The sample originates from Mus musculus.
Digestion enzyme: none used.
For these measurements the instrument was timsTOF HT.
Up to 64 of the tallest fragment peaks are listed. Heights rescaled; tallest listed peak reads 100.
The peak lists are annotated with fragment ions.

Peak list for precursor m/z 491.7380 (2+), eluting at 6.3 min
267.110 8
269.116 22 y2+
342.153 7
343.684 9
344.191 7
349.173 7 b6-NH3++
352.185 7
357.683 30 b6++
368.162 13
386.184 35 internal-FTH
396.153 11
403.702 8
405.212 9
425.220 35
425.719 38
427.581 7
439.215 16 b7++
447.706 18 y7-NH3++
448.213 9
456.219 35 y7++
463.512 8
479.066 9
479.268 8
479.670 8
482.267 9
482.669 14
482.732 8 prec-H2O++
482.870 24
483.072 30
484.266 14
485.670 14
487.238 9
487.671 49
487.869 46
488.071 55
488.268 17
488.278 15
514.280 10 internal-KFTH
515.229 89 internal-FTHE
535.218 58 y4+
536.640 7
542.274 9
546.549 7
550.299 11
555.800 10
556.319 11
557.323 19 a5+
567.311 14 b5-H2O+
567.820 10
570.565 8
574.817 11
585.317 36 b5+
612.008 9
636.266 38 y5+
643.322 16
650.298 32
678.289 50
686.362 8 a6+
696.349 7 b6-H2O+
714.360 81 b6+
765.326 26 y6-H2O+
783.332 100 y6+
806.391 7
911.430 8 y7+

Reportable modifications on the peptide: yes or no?
Modifications to report: none.

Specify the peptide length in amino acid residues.
A total of 8 residues.

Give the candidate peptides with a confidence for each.
AKFTHEYS (confidence 99%)

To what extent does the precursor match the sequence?
The deviation from the calculated m/z of 491.7351 is +5.9 ppm.

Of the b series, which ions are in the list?
b5, b6 and b7.

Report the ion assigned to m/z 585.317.
m/z 585.317 represents b5+, namely the first 5 residues (AKFTH), charge 1+.

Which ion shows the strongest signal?
That peak, m/z 783.332, is y6+: the last 6 residues (FTHEYS), charge 1+.